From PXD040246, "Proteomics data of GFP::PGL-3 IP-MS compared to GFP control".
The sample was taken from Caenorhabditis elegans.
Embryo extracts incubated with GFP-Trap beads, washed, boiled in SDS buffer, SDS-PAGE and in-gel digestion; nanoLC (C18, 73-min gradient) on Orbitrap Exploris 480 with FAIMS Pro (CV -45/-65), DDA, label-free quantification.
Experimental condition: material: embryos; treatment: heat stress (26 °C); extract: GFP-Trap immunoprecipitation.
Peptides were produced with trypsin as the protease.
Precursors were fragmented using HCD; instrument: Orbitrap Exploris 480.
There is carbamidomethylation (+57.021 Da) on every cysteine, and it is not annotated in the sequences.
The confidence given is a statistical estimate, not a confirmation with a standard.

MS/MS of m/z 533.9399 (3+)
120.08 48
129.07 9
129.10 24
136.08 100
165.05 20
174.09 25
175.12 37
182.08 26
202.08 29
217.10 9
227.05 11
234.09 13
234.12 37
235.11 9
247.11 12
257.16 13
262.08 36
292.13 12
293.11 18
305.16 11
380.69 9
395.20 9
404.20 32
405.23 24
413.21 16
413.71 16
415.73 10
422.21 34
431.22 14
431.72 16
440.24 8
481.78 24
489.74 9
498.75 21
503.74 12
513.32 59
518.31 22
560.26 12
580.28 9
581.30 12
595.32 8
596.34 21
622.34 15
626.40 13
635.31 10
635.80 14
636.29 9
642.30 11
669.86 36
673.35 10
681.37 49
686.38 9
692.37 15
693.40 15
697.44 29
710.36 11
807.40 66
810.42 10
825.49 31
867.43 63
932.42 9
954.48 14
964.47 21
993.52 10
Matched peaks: y1 at 175.12 | y5 at 513.32 | y5^2+ at 257.16 | y6 at 626.40 | y7 at 697.44 | y8 at 825.49 | y9^2+ at 481.78 | y12^2+ at 596.34 | y13^2+ at 669.86 | b2 at 262.08 | a2 at 234.09 | immonium F at 120.08
Ranking:
1. TCFSAAHQALPAAVR (prob. 0.99)
Elemental formula: C69H110N22O20S
Theoretical neutral mass: 1598.7987 Da
Explained intensity: 26%
Cleavages seen: 8 of 14
Neutral mass: 1598.798 Da
Order not shown by the fragments: T1-C2, S4-A6, P11-V14